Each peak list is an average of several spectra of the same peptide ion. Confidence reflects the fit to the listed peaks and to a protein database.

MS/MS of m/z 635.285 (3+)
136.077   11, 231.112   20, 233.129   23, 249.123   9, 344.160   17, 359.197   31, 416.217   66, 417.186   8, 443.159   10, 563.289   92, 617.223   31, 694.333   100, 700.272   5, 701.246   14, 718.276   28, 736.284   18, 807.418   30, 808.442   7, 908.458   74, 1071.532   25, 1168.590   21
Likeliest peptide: EFDNETPYTIMFGPDK [secure, 99%]
Elemental formula: C86H122N18O29S
Monoisotopic mass: 1902.8346 Da
Intensity explained: 85%
Backbone bonds with an ion: 8 of 15
Residues whose order the peaks leave open: E1-T6, P14-K16
Annotation: {"136.077": "Imm-Y", "249.123": "a2+", "359.197": "y3+", "416.217": "y4+", "417.186": "int. FGPD", "563.289": "y5+", "617.223": "b5-H2O+", "694.333": "y6+", "718.276": "b6-H2O+", "736.284": "b6+", "807.418": "y7+", "908.458": "y8+", "1071.532": "y9+", "1168.590": "y10+"}

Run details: Sample organism: Zea mays. The fragments were produced by CID.